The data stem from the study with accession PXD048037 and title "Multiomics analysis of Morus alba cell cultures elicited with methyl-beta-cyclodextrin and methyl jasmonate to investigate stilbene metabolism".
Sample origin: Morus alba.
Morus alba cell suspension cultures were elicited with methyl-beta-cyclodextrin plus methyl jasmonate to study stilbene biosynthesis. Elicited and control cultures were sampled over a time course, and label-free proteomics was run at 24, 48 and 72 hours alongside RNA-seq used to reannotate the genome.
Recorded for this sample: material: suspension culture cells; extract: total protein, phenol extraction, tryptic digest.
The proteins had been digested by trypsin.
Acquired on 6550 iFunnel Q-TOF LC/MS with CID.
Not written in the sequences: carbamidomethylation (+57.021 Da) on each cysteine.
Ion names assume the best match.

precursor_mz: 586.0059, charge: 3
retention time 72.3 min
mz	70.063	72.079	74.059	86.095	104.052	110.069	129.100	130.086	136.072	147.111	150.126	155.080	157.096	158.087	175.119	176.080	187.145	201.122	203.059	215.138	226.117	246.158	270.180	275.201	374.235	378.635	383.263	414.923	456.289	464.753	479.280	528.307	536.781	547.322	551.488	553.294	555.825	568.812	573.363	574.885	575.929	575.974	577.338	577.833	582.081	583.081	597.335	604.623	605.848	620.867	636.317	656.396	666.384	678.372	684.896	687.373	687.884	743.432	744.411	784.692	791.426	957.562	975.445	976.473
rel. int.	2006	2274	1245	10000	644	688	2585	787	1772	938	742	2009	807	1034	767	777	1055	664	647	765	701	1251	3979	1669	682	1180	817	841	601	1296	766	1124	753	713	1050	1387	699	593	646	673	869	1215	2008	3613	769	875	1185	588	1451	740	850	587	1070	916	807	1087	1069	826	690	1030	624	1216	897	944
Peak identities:
ion	m/z
y1	175.119
y2	246.158
y5	573.363
y11++	577.338
y12++	605.848
y13++	687.373
b2	157.096
b3	270.180
b4	383.263
y11-NH3++	568.812
y12-NH3++	597.335
y13-H2O++	678.372
b5-H2O	528.307
a2	129.100
P immonium	70.063
V immonium	72.079
T immonium	74.059
L/I immonium	86.095
Best candidate: GVLLYGPPGTGK[+43.0058]TLLAR
Reliability: likely, 75%
Could also be: other (long shot, 25%)